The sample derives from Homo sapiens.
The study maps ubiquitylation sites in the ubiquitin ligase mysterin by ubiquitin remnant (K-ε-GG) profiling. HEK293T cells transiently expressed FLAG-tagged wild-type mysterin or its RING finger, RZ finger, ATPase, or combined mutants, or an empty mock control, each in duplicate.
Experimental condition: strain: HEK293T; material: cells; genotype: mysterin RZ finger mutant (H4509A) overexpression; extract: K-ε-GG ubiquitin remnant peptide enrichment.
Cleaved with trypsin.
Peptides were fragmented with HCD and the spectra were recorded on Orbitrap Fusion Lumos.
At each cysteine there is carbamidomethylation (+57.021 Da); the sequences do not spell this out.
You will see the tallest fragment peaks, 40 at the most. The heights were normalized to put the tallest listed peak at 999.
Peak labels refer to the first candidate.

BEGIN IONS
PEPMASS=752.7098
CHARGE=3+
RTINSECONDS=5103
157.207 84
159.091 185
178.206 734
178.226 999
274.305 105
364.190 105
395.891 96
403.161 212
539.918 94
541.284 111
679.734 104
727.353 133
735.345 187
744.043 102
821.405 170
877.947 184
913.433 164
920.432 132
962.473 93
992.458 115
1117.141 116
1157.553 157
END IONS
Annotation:
m/z 541.284: y4
m/z 727.353: y5 +W
m/z 364.190: y5++
m/z 913.433: y6 +W
m/z 1157.553: y8 +PF
m/z 821.405: y11++ +K(gg)QN
m/z 877.947: y12++ +L
m/z 403.161: b3 +(pyro)-QYQ
m/z 159.091: immonium W
Plausible peptides:
  (pyro)-QYQVLK(gg)QNPFWWTHQR: 0.90
Cleavages seen: 7 of 15
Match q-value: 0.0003
Source protein: Pre-mRNA-processing-splicing factor 8 (PRPF8, Q6P2Q9)
Location: 1444-1459
Species: Homo sapiens
Precursor neutral mass: 2255.108 Da